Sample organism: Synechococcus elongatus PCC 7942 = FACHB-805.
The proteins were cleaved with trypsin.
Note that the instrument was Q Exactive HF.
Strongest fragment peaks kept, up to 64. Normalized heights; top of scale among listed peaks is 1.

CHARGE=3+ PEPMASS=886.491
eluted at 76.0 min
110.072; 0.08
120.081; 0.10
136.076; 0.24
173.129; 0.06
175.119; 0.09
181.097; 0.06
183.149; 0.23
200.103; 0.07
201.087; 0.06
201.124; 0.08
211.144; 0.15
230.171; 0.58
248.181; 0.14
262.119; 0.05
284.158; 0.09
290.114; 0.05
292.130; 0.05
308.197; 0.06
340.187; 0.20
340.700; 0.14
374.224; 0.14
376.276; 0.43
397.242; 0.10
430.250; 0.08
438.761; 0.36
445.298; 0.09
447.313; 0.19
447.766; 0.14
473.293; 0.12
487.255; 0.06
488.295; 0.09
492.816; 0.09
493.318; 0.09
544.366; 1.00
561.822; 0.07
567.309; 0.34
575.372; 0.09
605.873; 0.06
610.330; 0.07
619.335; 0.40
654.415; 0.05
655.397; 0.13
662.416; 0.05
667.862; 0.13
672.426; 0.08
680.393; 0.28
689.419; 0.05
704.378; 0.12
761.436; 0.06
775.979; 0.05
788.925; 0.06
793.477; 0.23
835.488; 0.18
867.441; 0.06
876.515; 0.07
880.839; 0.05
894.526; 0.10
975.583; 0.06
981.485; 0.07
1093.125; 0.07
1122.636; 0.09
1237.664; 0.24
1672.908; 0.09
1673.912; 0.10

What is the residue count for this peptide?
A total of 19 residues.

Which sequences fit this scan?
[TMT6plex]-AEHIITVEDPIEFVYQPAK[TMT6plex]
Probability: 99%

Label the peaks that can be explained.
imm. H 110.072 | imm. F 120.081 | imm. Y 136.076 | internal-TV-CO 173.129 | internal-PI-CO 183.149 | internal-TV 201.124 | internal-PI 211.144 | intact tag 230.171 | b3 2+ 284.158 | internal-YQ 292.130 | internal-PIE 340.187 | b4 2+ 340.700 | y1 376.276 | b5 2+ 397.242 | b2 430.250 | b6-H2O 2+ 438.761 | y2 447.313 | b6 2+ 447.766 | internal-PIEF 487.255 | b7-H2O 2+ 488.295 | y3 544.366 | b8 2+ 561.822 | b3 567.309 | b9-H2O 2+ 610.330 | b9 2+ 619.335 | y4-H2O 654.415 | y4-NH3 655.397 | b10 2+ 667.862 | y4 672.426 | b4 680.393 | b12 2+ 788.925 | b5 793.477 | y5 835.488 | b6-H2O 876.515 | b6 894.526 | b7-H2O 975.583 | b8 1122.636 | b9 1237.664
Another precursor seems to contribute: [TMT6plex]-SSSNVYNLSLTGEMIAADGAAK[TMT6plex]/3 at m/z 886.47, with y4 575.372 | b5 704.378 | y6 761.436 | b6 867.441 | b7 981.485